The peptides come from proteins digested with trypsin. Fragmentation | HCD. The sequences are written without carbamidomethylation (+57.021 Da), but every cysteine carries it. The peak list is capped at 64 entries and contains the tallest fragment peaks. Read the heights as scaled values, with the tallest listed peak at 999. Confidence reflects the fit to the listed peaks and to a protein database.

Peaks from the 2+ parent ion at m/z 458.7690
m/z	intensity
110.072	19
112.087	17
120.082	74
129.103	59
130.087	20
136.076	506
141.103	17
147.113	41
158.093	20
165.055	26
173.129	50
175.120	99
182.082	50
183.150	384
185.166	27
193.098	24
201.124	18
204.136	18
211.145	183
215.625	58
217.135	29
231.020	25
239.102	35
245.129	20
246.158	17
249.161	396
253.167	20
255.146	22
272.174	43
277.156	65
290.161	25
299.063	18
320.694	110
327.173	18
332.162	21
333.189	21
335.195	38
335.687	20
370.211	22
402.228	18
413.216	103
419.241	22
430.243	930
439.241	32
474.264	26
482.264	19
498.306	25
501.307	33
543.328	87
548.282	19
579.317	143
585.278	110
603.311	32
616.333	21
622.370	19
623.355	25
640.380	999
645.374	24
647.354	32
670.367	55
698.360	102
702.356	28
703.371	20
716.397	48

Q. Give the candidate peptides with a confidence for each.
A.
1. LYPLPSAR 99%

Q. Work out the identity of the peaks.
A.
m/z 112.09: immonium R-NH3
m/z 136.08: immonium Y
m/z 158.09: y1-NH3
m/z 175.12: y1
m/z 183.15: int. PL-CO
m/z 211.15: int. PL
m/z 215.63: y4 2+
m/z 246.16: y2
m/z 249.16: a2
m/z 277.16: b2
m/z 320.69: y6 2+
m/z 333.19: y3
m/z 402.23: y7 2+
m/z 413.22: y4-NH3
m/z 430.24: y4
m/z 543.33: y5
m/z 622.37: y6-H2O
m/z 623.36: y6-NH3
m/z 640.38: y6

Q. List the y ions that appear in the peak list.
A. y1, y2, y3, y4, y5, y6 and y7.

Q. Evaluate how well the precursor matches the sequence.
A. Referenced to the computed m/z of 458.7662, the error is +6.2 ppm.

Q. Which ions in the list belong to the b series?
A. b2.